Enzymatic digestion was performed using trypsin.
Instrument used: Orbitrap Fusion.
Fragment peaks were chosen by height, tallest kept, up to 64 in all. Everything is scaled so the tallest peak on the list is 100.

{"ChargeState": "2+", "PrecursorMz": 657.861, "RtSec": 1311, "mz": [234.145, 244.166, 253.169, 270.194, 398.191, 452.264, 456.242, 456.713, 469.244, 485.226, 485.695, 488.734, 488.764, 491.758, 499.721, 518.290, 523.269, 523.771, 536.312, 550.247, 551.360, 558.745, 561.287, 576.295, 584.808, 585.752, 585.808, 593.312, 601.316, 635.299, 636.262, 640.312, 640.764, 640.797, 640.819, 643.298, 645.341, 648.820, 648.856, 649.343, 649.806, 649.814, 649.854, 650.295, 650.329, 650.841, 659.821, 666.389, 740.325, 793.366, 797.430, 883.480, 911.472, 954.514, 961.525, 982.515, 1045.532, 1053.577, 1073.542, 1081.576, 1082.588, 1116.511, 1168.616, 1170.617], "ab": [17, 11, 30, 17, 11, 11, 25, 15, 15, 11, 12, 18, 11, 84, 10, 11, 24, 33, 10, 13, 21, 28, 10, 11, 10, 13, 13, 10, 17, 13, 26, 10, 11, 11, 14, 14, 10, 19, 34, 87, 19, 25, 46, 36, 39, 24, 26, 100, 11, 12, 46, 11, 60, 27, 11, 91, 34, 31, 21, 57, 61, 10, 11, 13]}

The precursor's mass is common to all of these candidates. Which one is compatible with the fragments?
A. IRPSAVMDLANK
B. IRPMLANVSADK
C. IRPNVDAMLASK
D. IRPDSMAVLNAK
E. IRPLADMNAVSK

Candidate E. Ion types: b and y; matched: 6 for A, 7 for B, 8 for C, 6 for D and 17 for E.

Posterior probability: 99%
Peak identities: b6 at 666.389 | b9 at 982.515 | y6 at 649.343 | b9^2+ at 491.758 | b10 iso1 at 1082.588 | b8 at 911.472 | b10 at 1081.576 | b7 at 797.430 | prec-H2O^2+ at 648.856 | y10 at 1045.532 | a10 at 1053.577 | b2-NH3 at 253.169 | a9 at 954.514 | b8^2+ at 456.242 | y10^2+ at 523.269 | b5 at 551.360 | b2 at 270.194 | y2 at 234.145 | y11^2+ at 601.316 | b11-NH3^2+ at 576.295 | y5 at 518.290 | a8 at 883.480 | b11 at 1168.616 | b11^2+ at 584.808